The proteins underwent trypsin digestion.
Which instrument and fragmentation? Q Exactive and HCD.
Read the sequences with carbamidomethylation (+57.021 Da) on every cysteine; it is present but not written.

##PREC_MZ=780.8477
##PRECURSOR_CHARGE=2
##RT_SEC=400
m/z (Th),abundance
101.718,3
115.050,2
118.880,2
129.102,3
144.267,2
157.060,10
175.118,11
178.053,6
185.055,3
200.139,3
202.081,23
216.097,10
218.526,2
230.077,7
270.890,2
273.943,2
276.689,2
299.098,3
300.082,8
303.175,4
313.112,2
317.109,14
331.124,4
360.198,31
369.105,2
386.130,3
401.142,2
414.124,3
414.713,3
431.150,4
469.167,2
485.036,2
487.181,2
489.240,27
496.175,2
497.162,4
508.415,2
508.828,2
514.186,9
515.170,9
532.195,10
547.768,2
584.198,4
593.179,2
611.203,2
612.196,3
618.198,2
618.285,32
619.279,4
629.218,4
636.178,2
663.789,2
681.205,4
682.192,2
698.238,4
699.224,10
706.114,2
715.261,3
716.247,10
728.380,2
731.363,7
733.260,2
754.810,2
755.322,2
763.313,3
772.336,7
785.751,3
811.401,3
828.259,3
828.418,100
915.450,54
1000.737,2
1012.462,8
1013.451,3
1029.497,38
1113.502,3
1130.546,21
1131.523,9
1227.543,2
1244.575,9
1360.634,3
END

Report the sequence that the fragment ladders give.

At charge 2+, a precursor m/z of 780.8477 gives a neutral mass of 1559.681 Da.

Take water plus a proton (19.018) as the start and read the y series from the C-terminus:
y1 175.118: +156.100 = R
y ion 303.175: +128.057 = perhaps Q, or A + G (order unknown)
y ion 360.198: +57.023 = G
y ion 489.240: +129.042 = E
y ion 618.285: +129.045 = E
y ion 731.363: +113.078 = L/I
y ion 828.418: +97.055 = P
y ion 915.450: +87.032 = S
y ion 1029.497: +114.047 = N
y ion 1130.546: +101.049 = T
y ion 1244.575: +114.029 = N
Gap between the last y ion and the whole peptide (MH+): 316.11 = perhaps C(+57.02) + R (order unknown)

The b ladder begins at 1.007 (a proton) and is read from the N-terminus:
b2 202.081: +201.074 = perhaps N + S (order unknown)
b3 317.109: +115.028 = D
b4 431.150: +114.041 = N
b5 532.195: +101.045 = T

These steps get as far as [201.074 Da]DNTNSPLEEG[128.057 Da]R, leaving the gaps open. I and L are not distinguished.

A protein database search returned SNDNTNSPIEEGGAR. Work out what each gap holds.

SN weighs 201.075, for the gap of 201.074.
GA weighs 128.059, for the gap of 128.057.
Peptide mass: 1559.681 Da (calculated).

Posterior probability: 99%
Peak identities:
ion	m/z
internal GG	115.050
y1	175.118
b2-NH3	185.055
b2	202.081
internal NT	216.097
internal ND	230.077
b3-H2O	299.098
b3-NH3	300.082
y3	303.175
internal DNT-H2O	313.112
b3	317.109
internal DNT	331.124
y4	360.198
b4-NH3	414.124
y8++	414.713
b4	431.150
y5	489.240
b5-H2O	514.186
b5-NH3	515.170
b5	532.195
y6	618.285
b6-NH3	629.218
b7-H2O	715.261
b7-NH3	716.247
y7	731.363
precursor-NH3++	772.336
y8	828.418
y9	915.450
y10-NH3	1012.462
y10	1029.497
y11	1130.546
y12	1244.575